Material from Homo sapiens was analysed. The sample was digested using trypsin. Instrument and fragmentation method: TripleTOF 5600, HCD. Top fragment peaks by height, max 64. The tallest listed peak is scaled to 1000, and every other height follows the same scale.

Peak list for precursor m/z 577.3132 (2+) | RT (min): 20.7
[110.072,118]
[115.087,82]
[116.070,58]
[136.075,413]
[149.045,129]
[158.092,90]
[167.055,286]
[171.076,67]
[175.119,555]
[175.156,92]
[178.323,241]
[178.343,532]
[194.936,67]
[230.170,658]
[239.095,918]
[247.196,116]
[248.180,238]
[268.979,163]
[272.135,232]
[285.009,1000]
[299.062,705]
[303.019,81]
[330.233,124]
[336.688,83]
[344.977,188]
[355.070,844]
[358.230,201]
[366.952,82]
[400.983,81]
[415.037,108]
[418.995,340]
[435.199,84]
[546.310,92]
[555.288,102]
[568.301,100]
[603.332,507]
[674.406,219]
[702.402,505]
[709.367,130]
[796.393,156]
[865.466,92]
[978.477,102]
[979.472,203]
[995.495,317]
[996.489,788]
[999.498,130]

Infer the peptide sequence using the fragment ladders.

Precursor record: m/z 577.3132 | charge 2+ | neutral mass 1152.612 Da.

Take water plus a proton (19.018) as the start and read the y series from the C-terminus:
y1 175.119: +156.101 = R
y ion 709.367: +534.248 = residues not identified by this step
y ion 796.393: +87.026 = S
From the last y ion to the whole peptide (MH+): 357.23 = Q with the terminal +229.16

The b series goes from the N-terminus, and its starting value is a proton (1.007):
b1 358.230: +357.223 = Q with the terminal +229.16
b3 546.310: +188.080 = a gap that fits G + M, or S + T (order open)
b4 603.332: +57.022 = G
b5 702.402: +99.070 = V
b6 865.466: +163.064 = Y
Remainder from the last b ion to MH+ minus water: 270.14 = a gap that fits N + R (order open)

Between the cleavages of b 546.310 and y 709.367, by the precursor mass: 101.05 = T
Between the cleavages of b 865.466 and y 175.119, by the precursor mass: 114.04 = N

With a calculated mass of 1152.609 Da, (tmt)-QSTGVYNR is the matched peptide.

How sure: 99%
Peak assignments:
ion	m/z
tag ion	230.170
y(1)	175.119
b(4)	603.332
b(5)	702.402
imm. Y	136.075
y(2)-NH3	272.135
a(5)	674.406
b(1)	358.230
y(7)	796.393
y(6)	709.367
a(1)	330.233
b(6)	865.466
b(3)	546.310
y(1)-NH3	158.092
y(3)-NH3	435.199